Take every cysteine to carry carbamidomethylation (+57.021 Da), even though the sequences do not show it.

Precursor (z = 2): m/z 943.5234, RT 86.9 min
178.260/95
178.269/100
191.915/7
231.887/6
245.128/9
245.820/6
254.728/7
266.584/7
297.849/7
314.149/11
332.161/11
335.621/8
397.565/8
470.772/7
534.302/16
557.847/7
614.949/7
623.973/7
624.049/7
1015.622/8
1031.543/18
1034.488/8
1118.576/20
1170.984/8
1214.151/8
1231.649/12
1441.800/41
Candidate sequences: {"FPSLPILSPALTDVPYR": "90%"}
Mods: none; Molecular formula: C90H140N20O24; Precursor error: -1.4 ppm; Backbone bonds with an ion: 7 of 16; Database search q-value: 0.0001; Neutral mass: 1885.032 Da
Interpreted peaks: b2 (245.128); b3-H2O (314.149); b3 (332.161); y4 (534.302); y9 (1031.543); y10 (1118.576); y11 (1231.649); y13 (1441.800)

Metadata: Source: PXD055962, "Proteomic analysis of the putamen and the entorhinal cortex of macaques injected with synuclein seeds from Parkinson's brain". Putamen and entorhinal cortex patches lysed in RIPA; 5 µg protein short SDS-PAGE, in-gel trypsin digestion, peptide extraction; label-free LC-MS/MS on Orbitrap Fusion Lumos. Peptides were generated by digestion with trypsin. The measurements used Orbitrap Fusion Lumos as the mass spectrometer and HCD for fragmentation.